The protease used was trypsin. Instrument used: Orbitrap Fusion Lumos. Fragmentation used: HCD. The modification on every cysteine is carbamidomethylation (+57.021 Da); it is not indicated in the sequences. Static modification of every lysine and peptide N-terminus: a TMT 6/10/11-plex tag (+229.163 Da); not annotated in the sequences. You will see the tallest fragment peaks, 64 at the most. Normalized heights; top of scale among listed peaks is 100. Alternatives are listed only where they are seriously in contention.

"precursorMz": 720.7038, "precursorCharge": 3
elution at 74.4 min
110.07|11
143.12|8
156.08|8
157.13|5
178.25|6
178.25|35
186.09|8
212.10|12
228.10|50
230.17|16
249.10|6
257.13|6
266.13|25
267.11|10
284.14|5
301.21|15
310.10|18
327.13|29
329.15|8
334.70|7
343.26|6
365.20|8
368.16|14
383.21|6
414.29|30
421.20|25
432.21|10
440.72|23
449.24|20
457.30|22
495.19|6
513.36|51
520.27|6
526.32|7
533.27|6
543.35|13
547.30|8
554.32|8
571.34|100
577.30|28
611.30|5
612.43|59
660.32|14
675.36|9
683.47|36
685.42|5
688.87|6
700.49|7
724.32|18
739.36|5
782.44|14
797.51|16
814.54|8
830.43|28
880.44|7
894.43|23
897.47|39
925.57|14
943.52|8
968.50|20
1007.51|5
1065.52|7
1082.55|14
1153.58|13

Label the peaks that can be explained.
y1 +H 156.08, y2 +Q 284.14, y3 +H 421.20, y4 +V 520.27, y6 +GM(ox) 724.32, y8 +GI 894.43, y9 +L 1007.51, b1 +I 343.26, b2 +N 457.30, b3 +N 571.34, b5 +PN 782.44, b6 +D 897.47, b7 +A 968.50, b8 +N 1082.55, b9 +A 1153.58, y2-H2O 266.13, y2-NH3 267.11, y6-CH4SO 660.32, y8-CH4SO 830.43, y9-CH4SO 943.52, b3-NH3 554.32, b6-NH3 880.44, b8-NH3 1065.52, a3 543.35, internal-ANA 257.13, internal-PND 327.13, internal-VHQ 365.20, imm H 110.07, tag ion 230.17

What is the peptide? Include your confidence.
1) INNPNDANALGIGM(ox)VHQH	99%

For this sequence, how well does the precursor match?
Against the calculated m/z of 720.6988, the error is +7.0 ppm.

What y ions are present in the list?
y1, y2, y3, y4, y6, y8 and y9.